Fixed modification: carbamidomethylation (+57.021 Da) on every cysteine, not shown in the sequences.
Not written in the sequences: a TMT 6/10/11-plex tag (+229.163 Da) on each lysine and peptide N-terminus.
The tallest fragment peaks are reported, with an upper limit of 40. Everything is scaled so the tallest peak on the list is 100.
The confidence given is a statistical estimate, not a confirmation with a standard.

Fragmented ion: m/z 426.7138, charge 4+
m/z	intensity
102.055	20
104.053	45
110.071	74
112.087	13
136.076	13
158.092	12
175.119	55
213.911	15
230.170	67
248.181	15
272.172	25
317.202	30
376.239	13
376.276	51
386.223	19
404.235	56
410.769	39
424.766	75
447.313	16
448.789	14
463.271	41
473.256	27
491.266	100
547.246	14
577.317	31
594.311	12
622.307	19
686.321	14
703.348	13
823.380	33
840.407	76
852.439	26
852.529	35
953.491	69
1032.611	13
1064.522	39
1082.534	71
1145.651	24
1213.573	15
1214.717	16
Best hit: SSSMELHREENR
Confidence: 99%
Modified residues: only the fixed ones
Precursor mass error: +0.1 ppm
Matched intensity: 70%
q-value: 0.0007
Neutral mass: 1702.826 Da
Explained peaks: 175.12 [y1] | 547.25 [y4] | 703.35 [y5] | 840.41 [y6] | 953.49 [y7] | 1082.53 [y8] | 1213.57 [y9] | 317.20 [b1] | 404.24 [b2] | 491.27 [b3] | 622.31 [b4] | 158.09 [y1-NH3] | 686.32 [y5-NH3] | 823.38 [y6-NH3] | 1064.52 [y8-H2O] | 386.22 [b2-H2O] | 473.26 [b3-H2O] | 376.24 [a2] | 463.27 [a3] | 594.31 [a4] | 102.06 [imm(E)] | 104.05 [imm(M)] | 110.07 [imm(H)] | 112.09 [imm(R-NH3)] | 230.17 [intact tag]

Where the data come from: Taxonomy: Homo sapiens. The sample: material: esophageal biopsy; multiplexed: Barrett's esophagus, paired adjacent normal and non-Barrett's control biopsies. Digested with trypsin. Analysis was carried out on Q Exactive HF-X. The software merged each recognised isotope cluster into one peak at charge 1.